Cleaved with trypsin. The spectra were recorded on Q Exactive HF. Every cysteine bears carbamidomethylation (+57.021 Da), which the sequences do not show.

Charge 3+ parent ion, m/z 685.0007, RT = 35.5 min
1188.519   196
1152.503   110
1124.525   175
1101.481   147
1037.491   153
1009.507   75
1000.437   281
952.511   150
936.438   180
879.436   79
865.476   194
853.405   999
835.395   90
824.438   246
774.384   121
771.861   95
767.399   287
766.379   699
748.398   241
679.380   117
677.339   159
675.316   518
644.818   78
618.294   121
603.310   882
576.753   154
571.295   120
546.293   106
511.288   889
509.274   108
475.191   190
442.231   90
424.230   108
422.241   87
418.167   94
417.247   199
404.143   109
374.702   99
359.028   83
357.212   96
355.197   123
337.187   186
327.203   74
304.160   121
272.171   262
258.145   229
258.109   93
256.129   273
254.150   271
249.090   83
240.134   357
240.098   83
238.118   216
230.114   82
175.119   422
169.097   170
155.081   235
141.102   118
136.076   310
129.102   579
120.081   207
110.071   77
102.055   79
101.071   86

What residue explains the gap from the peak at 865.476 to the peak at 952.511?
Here the gap is 87.035, a match for serine (S) with its residue mass of 87.032.

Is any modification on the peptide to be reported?
Yes, this peptide has oxidation on M12.

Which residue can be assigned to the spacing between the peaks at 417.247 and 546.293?
A gap of 129.046 fits glutamate (E), residue mass 129.043.

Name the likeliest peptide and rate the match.
KEPGVPASVSTM[+15.9949]SYGELER (prob. 0.99)

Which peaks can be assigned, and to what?
175.119: y1 | 304.160: y2 | 417.247: y3 | 546.293: y4 | 603.310: y5 | 766.379: y6 | 853.405: y7 | 1000.437: y8 | 1101.481: y9 | 1188.519: y10 | 771.861: y14 2+ | 258.145: b2 | 355.197: b3 | 511.288: b5 | 679.380: b7 | 865.476: b9 | 952.511: b10 | 835.395: y7-H2O | 936.438: y8-CH4SO | 1037.491: y9-CH4SO | 1124.525: y10-CH4SO | 240.134: b2-H2O | 337.187: b3-H2O | 169.097: b3-H2O 2+ | 748.398: b8-H2O | 374.702: b8-H2O 2+ | 424.230: b9-H2O 2+ | 327.203: a3 | 155.081: PG internal | 238.118: PAS-H2O internal | 249.090: TM[+15.9949] internal | 254.150: PGV internal | 256.129: PAS internal | 422.241: PGVPA internal | 442.231: PASVS internal | 509.274: PGVPAS internal | 102.055: Imm-E | 136.076: Imm-Y